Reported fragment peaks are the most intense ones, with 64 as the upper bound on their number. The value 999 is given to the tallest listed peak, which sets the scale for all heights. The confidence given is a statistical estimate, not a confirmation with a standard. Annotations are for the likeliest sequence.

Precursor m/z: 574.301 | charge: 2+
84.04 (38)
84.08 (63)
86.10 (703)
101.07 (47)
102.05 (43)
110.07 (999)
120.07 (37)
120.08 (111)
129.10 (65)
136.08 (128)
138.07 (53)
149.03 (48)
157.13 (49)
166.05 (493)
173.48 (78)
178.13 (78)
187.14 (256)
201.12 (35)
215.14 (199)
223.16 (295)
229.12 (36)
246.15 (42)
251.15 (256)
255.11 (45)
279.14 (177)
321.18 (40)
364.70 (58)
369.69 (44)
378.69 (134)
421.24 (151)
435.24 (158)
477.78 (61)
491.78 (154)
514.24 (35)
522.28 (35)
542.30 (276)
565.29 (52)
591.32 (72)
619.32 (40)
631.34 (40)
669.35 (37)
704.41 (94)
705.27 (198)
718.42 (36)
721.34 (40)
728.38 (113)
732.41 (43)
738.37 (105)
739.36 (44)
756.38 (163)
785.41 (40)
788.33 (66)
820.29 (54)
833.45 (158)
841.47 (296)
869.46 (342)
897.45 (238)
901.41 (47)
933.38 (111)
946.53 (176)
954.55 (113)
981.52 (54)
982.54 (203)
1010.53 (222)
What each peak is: immonium L/I (86.10) | y1-CH4SO (102.05) | immonium H (110.07) | immonium F (120.08) | y1 (166.05) | SI internal (201.12) | y2-CH4SO (215.14) | a2 (223.16) | LD internal (229.12) | b2 (251.15) | y2 (279.14) | b6-H2O++ (369.69) | b6++ (378.69) | b7++ (435.24) | b8++ (491.78) | b4 (522.28) | precursor-CH4SO++ (542.30) | precursor-H2O++ (565.29) | b5 (669.35) | y6-CH4SO (718.42) | a6 (728.38) | b6-H2O (738.37) | b6 (756.38) | y7-CH4SO (833.45) | a7 (841.47) | b7 (869.46) | y7 (897.45) | y8-CH4SO (946.53) | a8 (954.55) | b8 (982.54) | y8 (1010.53)
Proposed peptides: {"HLDRFSILM[Oxidation]": "99%"}
PTMs: oxidation on M9; Calculated monoisotopic mass: 1146.5856 Da; Intensity explained: 73%; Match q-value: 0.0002; Protein match: Putative uncharacterized protein LINC02693 (LINC02693, A8MQB3); Position in protein: 86-94; Organism: Homo sapiens; Observed mass: 1146.587 Da

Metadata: Biological source: Homo sapiens. No digest: the peptides were measured without adding a protease. Acquired on Orbitrap Fusion with HCD.